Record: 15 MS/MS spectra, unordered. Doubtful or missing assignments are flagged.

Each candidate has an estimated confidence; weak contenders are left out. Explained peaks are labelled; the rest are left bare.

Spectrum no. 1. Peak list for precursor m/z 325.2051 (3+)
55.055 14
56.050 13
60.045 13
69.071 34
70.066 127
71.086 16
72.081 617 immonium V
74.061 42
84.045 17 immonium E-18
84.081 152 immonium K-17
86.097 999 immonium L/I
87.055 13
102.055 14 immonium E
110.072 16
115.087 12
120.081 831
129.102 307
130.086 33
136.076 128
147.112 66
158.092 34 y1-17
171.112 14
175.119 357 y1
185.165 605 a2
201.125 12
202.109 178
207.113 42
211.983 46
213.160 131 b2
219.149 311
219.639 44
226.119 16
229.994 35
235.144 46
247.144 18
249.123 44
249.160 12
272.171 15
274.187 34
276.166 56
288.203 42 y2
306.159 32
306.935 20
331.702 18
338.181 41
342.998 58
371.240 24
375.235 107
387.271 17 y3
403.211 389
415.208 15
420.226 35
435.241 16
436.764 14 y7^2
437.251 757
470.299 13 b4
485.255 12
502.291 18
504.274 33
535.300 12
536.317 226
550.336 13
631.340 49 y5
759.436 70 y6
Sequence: VLKEDVLR isolated at M+2 (0.95)
Mods: none; Elemental formula: C43H78N12O13; Stretches of unproven order: none

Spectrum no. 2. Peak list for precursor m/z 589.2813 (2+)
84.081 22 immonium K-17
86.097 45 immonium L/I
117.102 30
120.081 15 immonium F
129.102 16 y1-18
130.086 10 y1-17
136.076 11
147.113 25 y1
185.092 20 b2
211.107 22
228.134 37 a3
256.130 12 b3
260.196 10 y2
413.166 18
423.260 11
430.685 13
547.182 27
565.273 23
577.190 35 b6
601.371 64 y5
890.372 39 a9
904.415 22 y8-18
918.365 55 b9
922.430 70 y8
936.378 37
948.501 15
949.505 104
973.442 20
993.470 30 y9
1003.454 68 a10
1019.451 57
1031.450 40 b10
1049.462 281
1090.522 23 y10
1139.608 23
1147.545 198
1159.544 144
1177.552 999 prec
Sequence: SPAPGEPPFIK, carrying a calcium ion in place of two protons (+37.947 Da) at an undetermined site (0.90)

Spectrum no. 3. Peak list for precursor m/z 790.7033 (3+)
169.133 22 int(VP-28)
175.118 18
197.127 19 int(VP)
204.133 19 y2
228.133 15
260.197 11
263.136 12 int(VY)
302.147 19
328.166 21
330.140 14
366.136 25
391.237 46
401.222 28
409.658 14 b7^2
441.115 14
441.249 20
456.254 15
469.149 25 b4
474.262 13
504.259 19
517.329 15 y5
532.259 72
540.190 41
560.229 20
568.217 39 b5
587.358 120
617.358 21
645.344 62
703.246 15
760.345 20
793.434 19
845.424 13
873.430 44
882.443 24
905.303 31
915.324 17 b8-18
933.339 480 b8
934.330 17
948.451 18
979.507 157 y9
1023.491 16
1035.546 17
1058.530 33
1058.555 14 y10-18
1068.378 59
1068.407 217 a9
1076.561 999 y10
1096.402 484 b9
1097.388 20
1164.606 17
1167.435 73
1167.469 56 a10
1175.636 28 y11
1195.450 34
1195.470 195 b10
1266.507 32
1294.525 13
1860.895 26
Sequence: M[+15.9949]D[-18.0106]SHVYSDYVVPPSYDSLLGK (0.70); M[+15.9949]DS[-18.0106]HVYSDYVVPPSYDSLLGK (0.10)

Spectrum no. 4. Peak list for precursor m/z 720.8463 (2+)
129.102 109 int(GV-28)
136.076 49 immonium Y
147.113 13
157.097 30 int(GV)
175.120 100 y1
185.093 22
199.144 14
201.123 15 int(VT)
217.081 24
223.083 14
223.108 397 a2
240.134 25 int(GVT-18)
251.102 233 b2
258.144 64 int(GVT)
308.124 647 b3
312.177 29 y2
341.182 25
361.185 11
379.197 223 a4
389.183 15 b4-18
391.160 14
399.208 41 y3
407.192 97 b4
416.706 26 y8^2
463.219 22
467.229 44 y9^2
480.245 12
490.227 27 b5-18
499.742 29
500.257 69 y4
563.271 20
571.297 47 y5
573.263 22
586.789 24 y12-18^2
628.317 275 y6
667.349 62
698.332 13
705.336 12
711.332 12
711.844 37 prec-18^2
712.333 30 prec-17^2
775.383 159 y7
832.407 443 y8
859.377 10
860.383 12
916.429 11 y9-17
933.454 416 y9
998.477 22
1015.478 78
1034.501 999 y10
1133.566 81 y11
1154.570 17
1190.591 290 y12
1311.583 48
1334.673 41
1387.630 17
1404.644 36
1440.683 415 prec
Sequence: SYGVTTGFGATSHR (0.99)
Mods: none; Elemental formula: C62H93N19O21; Stretches of unproven order: S1-Y2

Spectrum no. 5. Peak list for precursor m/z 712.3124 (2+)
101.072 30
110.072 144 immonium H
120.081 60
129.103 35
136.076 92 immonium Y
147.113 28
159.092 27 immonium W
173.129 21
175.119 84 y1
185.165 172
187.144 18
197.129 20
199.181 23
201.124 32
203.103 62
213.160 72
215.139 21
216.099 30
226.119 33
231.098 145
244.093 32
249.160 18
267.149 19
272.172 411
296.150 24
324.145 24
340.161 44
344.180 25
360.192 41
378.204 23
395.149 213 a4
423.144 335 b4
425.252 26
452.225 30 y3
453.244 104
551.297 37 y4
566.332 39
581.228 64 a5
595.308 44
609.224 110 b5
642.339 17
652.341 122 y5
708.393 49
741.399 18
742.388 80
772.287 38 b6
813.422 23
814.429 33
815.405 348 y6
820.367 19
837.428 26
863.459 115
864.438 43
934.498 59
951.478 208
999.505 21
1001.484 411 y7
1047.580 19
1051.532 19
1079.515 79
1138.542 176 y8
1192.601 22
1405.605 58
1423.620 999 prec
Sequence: C[+39.9949]AAHWYTVNYR (0.70)

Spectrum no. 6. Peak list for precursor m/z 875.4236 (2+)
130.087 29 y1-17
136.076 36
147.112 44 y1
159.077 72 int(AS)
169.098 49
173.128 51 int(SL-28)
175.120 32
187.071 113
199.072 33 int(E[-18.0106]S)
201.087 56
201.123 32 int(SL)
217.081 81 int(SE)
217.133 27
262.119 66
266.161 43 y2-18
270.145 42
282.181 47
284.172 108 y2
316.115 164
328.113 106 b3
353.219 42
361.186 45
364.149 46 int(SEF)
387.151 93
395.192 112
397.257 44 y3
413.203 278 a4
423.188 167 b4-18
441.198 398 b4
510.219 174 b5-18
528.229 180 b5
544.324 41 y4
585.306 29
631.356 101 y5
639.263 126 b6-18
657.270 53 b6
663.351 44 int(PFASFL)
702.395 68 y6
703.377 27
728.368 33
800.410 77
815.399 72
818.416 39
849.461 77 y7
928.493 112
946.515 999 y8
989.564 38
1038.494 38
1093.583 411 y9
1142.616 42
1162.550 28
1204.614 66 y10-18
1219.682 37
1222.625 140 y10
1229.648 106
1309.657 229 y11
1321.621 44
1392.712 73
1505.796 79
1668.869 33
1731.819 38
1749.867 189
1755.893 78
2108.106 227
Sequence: EE[-18.0106]SLSEFPFASFLHK (0.35); E[-18.0106]ESLSEFPFASFLHK (0.35); EES[-18.0106]LSEFPFASFLHK (0.20)

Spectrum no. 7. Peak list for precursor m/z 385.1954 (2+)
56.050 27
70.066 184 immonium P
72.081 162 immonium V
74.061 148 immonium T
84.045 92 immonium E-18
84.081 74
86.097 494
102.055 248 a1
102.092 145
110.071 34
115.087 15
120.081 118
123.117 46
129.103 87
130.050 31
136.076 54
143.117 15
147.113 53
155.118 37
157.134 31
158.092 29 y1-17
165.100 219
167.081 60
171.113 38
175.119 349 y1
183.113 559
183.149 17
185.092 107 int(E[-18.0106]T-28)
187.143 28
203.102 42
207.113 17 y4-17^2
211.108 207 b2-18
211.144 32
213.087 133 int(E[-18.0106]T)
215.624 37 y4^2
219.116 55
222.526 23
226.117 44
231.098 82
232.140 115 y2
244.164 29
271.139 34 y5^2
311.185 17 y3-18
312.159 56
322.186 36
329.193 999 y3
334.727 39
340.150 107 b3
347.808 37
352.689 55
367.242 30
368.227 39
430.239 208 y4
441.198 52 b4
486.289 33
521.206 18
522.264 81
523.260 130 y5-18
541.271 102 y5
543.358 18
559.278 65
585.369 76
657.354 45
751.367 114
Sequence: EVE[-18.0106]TPGR (0.80); E[-18.0106]VETPGR (0.10)

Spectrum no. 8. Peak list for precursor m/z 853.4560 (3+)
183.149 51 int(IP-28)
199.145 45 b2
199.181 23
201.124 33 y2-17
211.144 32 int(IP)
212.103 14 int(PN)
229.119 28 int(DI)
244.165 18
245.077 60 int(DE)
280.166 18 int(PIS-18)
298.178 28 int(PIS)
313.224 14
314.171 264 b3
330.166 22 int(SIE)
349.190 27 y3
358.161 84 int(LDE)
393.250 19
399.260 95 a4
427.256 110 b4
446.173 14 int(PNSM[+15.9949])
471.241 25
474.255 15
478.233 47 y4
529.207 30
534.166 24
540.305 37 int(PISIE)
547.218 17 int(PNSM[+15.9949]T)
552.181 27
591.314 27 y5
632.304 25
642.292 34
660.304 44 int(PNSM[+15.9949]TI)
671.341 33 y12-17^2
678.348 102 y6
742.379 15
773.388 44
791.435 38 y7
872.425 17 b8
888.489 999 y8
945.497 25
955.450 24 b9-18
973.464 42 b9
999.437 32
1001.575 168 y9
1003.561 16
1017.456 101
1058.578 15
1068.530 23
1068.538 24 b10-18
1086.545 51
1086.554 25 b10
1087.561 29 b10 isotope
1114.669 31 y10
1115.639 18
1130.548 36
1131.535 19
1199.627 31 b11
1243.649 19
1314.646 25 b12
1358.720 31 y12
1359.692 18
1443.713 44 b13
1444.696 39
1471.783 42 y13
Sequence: VVDIPNSM[+15.9949]TILDELLPISIEMAK isolated at M+1 (0.95); VVDIP[+15.9949]NSMTILDELLPISIEMAK isolated at M+1 (0.05)
Mods: oxidation on M8; Elemental formula: C113H193N25O37S2; Stretches of unproven order: P5-M8, M21-K23

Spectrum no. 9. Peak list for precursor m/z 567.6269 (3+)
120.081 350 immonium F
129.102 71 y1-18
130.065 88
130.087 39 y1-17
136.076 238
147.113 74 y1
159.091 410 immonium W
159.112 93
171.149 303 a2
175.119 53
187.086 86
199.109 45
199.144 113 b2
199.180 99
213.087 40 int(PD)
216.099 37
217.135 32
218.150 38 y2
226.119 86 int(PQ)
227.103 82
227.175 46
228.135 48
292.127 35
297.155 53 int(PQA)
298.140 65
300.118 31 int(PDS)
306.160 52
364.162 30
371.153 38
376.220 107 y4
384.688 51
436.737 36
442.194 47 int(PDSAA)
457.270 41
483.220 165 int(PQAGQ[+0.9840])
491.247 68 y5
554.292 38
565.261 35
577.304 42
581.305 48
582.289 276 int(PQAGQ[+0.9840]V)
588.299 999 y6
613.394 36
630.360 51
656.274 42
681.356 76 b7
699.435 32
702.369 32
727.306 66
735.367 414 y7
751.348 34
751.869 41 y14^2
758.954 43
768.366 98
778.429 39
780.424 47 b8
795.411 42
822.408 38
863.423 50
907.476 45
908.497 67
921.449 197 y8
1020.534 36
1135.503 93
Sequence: VVPQAGQ[+0.9840]VWFPDSAAK (0.50); VVPQ[+0.9840]AGQVWFPDSAAK (0.45)

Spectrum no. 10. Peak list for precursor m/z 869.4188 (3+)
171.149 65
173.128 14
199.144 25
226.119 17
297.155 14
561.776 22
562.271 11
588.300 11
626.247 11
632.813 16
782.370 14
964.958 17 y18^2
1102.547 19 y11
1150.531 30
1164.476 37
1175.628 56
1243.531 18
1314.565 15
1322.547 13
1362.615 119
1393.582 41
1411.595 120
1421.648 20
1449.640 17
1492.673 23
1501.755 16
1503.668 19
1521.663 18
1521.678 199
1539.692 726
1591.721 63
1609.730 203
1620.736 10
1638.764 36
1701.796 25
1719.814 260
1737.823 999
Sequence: ITDFSLGNIYQNHPSGVDSSNIAR isolated at M+1 (0.35); ITDFSLGN[+0.9840]IYQNHPSGVDSSNIAR (0.10); ITDFSLGNIYQN[+0.9840]HPSGVDSSNIAR (0.10)

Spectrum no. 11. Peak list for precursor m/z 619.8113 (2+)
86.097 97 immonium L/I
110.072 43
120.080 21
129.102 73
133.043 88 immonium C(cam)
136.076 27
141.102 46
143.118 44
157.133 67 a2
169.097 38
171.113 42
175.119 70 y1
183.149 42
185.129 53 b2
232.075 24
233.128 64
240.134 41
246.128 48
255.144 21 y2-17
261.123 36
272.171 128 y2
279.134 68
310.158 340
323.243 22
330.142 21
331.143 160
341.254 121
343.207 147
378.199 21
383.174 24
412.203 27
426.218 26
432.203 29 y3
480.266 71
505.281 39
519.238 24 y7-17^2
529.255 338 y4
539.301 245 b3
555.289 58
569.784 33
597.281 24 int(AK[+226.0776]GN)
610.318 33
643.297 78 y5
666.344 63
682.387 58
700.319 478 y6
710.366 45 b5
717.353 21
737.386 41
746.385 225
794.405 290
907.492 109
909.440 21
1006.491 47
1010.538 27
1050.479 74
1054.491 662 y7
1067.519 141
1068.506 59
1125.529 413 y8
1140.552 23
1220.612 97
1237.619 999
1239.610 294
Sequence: IAK[+226.0776]GNPC[+57.0215]PR (0.90)
Mods: biotinylation on K3 and carbamidomethylation on C7; Elemental formula: C52H87N17O14S2; Stretches of unproven order: none

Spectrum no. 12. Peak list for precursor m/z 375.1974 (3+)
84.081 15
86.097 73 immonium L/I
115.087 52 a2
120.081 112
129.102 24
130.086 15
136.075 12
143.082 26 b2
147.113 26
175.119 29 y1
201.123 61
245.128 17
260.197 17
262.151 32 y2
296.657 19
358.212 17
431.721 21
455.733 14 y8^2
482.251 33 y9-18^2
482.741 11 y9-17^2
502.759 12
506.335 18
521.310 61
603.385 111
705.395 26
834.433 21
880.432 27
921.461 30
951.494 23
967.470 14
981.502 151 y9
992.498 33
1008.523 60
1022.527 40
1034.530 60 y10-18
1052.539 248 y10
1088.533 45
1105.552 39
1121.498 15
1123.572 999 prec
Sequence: AAAIAAILESR and a calcium ion in place of two protons (+37.947 Da), position not fixed by the fragments (0.90)

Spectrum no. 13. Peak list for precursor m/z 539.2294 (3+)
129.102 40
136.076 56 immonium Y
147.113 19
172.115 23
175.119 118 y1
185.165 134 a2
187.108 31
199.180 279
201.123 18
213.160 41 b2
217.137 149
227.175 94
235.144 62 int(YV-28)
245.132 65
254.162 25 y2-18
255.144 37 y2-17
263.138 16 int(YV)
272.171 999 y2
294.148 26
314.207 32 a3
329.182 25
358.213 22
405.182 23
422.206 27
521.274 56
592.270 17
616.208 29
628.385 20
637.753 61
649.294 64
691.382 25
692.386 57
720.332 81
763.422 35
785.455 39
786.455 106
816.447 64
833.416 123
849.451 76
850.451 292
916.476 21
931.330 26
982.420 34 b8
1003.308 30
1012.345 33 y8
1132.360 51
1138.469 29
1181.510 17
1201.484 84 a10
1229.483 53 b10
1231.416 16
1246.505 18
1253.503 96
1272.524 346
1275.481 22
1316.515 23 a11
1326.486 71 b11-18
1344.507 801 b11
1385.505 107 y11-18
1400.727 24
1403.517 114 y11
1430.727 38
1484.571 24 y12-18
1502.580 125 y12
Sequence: IVEYVPENSC[+57.0215]DPR plus a calcium ion in place of two protons (+37.947 Da), site not determined (0.90)

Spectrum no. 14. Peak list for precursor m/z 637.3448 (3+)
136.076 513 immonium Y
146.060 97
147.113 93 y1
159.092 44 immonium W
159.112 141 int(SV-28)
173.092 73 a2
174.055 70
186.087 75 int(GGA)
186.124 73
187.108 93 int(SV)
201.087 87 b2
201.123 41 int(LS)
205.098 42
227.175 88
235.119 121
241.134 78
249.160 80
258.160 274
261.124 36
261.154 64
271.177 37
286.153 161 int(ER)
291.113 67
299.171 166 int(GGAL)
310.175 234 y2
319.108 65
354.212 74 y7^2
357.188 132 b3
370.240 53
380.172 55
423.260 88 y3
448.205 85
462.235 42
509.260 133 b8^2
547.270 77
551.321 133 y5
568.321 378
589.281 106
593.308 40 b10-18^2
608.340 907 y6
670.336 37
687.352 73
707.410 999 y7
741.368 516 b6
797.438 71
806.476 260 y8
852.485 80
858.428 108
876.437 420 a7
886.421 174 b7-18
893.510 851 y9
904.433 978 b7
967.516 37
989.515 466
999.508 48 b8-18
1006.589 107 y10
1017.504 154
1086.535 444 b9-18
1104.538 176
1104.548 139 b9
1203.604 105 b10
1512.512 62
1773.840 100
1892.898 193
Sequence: AERPPW[+3.9949]YLSVVGGALYK (0.85)
Mods: oxidation to kynurenine on W6; Elemental formula: C90H136N22O24; Stretches of unproven order: A1-E2, P4-W6, G13-A14

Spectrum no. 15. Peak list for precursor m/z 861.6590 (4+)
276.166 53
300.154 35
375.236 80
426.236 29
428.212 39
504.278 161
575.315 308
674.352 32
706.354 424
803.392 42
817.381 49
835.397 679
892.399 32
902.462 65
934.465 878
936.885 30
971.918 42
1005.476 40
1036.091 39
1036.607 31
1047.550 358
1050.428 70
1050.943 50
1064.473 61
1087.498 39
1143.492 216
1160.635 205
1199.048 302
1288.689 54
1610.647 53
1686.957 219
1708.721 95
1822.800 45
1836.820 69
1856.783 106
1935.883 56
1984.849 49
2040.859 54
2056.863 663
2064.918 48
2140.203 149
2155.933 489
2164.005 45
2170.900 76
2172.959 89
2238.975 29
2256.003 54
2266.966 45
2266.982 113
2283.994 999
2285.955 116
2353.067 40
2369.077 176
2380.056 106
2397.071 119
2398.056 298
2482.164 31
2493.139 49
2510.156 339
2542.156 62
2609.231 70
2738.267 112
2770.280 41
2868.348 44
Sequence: no reliable match

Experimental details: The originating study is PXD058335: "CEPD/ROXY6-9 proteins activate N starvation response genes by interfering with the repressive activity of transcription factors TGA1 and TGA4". organism=Arabidopsis thaliana. The digesting enzyme was trypsin. Instrument for these spectra: Q Exactive HF. Note that fragments of known charge are reported as if singly charged.